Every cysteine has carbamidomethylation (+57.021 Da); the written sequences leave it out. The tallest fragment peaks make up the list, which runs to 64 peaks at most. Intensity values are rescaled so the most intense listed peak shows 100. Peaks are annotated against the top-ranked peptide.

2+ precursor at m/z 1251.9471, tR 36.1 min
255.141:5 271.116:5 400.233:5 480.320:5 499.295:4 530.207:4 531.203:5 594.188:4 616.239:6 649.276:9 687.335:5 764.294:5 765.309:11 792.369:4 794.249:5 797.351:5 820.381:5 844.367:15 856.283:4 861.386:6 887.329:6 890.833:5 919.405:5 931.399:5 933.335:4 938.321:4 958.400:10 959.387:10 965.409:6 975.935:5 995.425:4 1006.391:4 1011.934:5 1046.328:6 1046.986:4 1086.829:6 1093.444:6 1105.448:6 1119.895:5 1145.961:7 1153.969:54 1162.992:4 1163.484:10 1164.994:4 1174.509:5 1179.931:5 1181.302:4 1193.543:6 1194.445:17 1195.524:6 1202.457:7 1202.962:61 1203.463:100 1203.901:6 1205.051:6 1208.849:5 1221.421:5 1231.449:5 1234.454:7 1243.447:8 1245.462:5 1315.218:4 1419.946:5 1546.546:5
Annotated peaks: y5 = 649.28, y6 +D = 764.29, y8 +S(+79.97)D = 1046.33, y14++ = 887.33, b5 = 616.24, b9 = 958.40, b10 +F = 1105.45, p-H3PO4++ = 1202.96, p-NH3++ = 1243.45, p-H3PO4++ iso1 = 1203.46
Candidate: HEDFSGGIDFKGS(+79.97)S(+79.97)DDEEESR (prob. 0.90)
Mods: phosphorylation on S13 and phosphorylation on S14 | Calculated mass: 2501.8898 Da | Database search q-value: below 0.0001 | Order not fixed by the main ion series: H1-S5, I8-D9, K11-S13, S14-D15, E17-R21

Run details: Organism: Homo sapiens. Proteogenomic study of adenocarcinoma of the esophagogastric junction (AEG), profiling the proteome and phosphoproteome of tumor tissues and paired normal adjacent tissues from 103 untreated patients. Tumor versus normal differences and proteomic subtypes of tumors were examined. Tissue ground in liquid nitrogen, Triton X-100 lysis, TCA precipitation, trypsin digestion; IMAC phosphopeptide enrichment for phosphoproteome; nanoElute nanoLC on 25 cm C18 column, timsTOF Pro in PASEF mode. Cleaved with trypsin.